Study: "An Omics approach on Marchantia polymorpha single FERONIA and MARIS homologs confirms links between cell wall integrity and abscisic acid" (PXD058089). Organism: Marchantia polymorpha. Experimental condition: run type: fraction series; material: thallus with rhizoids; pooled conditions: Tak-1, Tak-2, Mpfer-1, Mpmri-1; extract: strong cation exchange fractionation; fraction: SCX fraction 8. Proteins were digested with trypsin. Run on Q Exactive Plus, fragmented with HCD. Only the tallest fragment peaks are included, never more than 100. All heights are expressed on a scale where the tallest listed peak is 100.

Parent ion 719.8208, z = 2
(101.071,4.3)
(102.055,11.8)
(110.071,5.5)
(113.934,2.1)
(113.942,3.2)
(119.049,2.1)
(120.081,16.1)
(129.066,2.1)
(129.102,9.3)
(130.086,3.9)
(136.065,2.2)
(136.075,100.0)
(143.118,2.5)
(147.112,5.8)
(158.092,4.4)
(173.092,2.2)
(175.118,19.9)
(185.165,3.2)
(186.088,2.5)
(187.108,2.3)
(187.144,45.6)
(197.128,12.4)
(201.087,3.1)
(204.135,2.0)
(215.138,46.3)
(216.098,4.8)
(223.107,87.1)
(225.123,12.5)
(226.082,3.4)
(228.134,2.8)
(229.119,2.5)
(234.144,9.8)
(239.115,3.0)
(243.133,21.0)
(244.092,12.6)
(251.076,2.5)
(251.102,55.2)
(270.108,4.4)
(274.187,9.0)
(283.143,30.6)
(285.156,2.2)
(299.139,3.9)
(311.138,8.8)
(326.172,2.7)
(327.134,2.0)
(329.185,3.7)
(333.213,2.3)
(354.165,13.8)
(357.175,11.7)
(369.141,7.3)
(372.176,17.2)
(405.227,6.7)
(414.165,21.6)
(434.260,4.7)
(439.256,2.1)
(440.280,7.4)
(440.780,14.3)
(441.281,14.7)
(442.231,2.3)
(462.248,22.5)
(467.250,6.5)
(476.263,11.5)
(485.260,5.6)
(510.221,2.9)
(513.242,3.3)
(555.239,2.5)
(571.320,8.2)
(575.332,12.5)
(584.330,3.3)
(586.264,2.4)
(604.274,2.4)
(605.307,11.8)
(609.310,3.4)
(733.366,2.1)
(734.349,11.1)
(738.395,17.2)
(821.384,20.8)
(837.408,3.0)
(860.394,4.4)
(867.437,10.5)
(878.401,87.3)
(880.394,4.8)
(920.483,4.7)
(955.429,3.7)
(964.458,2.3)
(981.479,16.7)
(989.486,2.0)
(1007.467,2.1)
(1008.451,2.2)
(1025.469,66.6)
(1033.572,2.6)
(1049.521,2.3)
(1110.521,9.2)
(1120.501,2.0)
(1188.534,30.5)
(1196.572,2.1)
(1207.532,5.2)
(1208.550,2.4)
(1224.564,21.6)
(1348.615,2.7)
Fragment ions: 136.075 Y immonium, 878.401 y8, 223.107 a2, 1025.469 y9, 251.102 b2, 283.143 internal-YF-CO, 1188.534 y10, 414.165 b3, 821.384 y7, 175.118 y1, 120.081 F immonium, 102.055 E immonium, 605.307 y5, 476.263 y4, 734.349 y6, 274.187 y2, 311.138 internal-YF, 405.227 y3, 158.092 y1-NH3, 860.394 y8-H2O, 299.139 internal-YY-CO, 513.242 y9++, 201.087 internal-EA, 173.092 internal-EA-CO, 1008.451 y9-NH3, 1007.467 y9-H2O, 327.134 internal-YY
Rank 1: SYYFGSEEAMVR
Confidence: secure, 99%
Calculated monoisotopic mass: 1437.6235 Da
Mass error: +2.5 ppm
Matched intensity: 54%
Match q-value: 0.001
Neutral mass: 1437.627 Da
Specificity: one end was not made by the enzyme